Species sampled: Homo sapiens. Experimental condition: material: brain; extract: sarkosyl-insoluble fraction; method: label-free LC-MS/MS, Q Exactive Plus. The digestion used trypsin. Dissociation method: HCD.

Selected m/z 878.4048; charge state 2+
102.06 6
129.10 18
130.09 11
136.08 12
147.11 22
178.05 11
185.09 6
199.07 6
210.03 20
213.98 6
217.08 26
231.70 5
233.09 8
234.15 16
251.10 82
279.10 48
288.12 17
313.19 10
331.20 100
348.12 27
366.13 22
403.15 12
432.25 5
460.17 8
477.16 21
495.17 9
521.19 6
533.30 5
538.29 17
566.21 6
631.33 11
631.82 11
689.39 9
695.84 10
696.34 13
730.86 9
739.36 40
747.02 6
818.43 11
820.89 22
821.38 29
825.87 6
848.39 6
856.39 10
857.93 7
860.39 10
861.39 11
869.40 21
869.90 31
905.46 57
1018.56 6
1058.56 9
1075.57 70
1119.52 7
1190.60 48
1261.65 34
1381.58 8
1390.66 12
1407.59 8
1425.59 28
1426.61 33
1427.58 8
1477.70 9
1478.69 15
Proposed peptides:
1. DYSEADGLSERTTPSK, 99%
PTMs: none | Backbone bonds with an ion: 15 of 15 | Species: Homo sapiens | Order not shown by the fragments: none
Fragment annotation: 331.20 (y3), 251.10 (a2), 1075.57 (y10), 905.46 (y8), 279.10 (b2), 1190.60 (y11), 739.36 (y14 2+), 1261.65 (y12), 869.90 (precursor-NH3 2+), 1425.59 (b13), 348.12 (b3-H2O), 217.08 (internal SE), 147.11 (y1), 366.13 (b3), 820.89 (y15 2+), 477.16 (b4-H2O), 869.40 (precursor-H2O 2+), 129.10 (y1-H2O), 538.29 (y10 2+), 288.12 (internal SEA), 234.15 (y2), 696.34 (y13 2+ isotope), 403.15 (internal SEAD), 1390.66 (y13), 136.08 (immonium Y), 130.09 (y1-NH3), 631.82 (y12 2+ isotope), 631.33 (y12 2+), 818.43 (y7), 313.19 (y3-H2O), 695.84 (y13 2+), 1477.70 (y14), 689.39 (y6), 495.17 (b4), 1058.56 (y10-NH3), 1407.59 (b13-H2O), 1018.56 (y9), 185.09 (internal PS), 199.07 (internal SE-H2O), 566.21 (b5), 102.06 (immonium E), 533.30 (y5), 432.25 (y4)